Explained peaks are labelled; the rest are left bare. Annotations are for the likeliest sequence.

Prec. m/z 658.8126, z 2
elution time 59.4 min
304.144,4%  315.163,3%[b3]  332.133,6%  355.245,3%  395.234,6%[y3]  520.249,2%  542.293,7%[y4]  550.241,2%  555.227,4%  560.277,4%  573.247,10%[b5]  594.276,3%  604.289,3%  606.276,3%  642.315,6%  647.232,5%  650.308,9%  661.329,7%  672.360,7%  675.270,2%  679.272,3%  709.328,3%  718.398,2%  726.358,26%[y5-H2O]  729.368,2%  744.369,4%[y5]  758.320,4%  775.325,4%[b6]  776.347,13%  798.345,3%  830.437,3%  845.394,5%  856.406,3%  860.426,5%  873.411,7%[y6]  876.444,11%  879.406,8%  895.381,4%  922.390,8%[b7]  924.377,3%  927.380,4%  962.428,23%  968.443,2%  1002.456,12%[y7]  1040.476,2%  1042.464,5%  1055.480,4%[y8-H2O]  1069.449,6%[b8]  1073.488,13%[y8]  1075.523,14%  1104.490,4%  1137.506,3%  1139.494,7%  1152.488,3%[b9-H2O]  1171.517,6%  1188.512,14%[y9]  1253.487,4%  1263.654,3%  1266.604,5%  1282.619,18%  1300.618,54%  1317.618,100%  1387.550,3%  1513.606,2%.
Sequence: KDAEEW(+15.99)FFTK - good, 90%
Mods: oxidation on W6
Chemical formula: C62H85N13O19
Monoisotopic mass: 1315.6085 Da
Error: +1.7 ppm
Matched intensity: 24%
Cleavages seen: 8 of 9
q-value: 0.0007
From protein: Keratin, type I cytoskeletal 14 (KRT14, P02533)
Location: 300-309
Species: Homo sapiens
Precursor neutral mass: 1315.611 Da
Order not fixed by the main ion series: T9-K10

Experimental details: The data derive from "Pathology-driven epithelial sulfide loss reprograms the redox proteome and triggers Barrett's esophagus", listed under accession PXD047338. Taxonomy: Homo sapiens. Experimental condition: material: esophageal biopsy. The protease here was trypsin. Instrument used: timsTOF Pro 2.